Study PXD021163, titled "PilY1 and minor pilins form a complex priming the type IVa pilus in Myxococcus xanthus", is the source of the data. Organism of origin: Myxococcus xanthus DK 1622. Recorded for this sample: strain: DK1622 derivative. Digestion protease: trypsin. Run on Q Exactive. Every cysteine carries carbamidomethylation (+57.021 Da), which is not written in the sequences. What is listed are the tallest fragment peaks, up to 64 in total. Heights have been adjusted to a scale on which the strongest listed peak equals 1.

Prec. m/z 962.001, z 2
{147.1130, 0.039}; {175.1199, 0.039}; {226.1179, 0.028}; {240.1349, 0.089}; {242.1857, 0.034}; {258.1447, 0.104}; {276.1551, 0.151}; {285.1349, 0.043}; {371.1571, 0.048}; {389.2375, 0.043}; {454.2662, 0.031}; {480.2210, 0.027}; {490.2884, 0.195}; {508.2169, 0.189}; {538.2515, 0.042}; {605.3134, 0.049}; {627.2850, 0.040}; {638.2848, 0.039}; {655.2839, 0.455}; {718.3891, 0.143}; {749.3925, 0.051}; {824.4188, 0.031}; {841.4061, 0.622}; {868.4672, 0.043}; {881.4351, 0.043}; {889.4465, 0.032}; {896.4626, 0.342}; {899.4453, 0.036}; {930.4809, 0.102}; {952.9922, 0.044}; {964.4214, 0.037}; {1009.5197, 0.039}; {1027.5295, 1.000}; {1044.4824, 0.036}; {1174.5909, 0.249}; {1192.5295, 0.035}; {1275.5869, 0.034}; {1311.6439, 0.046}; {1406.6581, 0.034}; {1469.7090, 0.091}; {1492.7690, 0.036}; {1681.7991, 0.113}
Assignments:
147.1130,y1
276.1551,y2
389.2375,y3
490.2884,y4
605.3134,y5
718.3891,y6
930.4809,y8
1027.5295,y9
1174.5909,y10
1311.6439,y11
1469.7090,y13
1681.7991,y15
841.4061,y15++
242.1857,b2
454.2662,b4
749.3925,b7
896.4626,b8
824.4188,b15++
258.1447,y2-H2O
1009.5197,y9-H2O
889.4465,y16-NH3++
868.4672,a8
952.9922,parent-H2O++
285.1349,int HF
371.1571,int PDSA
508.2169,int PDSAH
538.2515,int PPDID
655.2839,int PDSAHF
ID: KIPDSAHFPPDIDTLEK
Conf.: near certain
Mods: none | Monoisotopic mass: 1921.9785 Da | Intensity explained: 89% | Protein match: 4-vinyl reductase 4VR domain-containing protein (MXAN_6755, Q1CXK1) | Precursor neutral mass: 1921.987 Da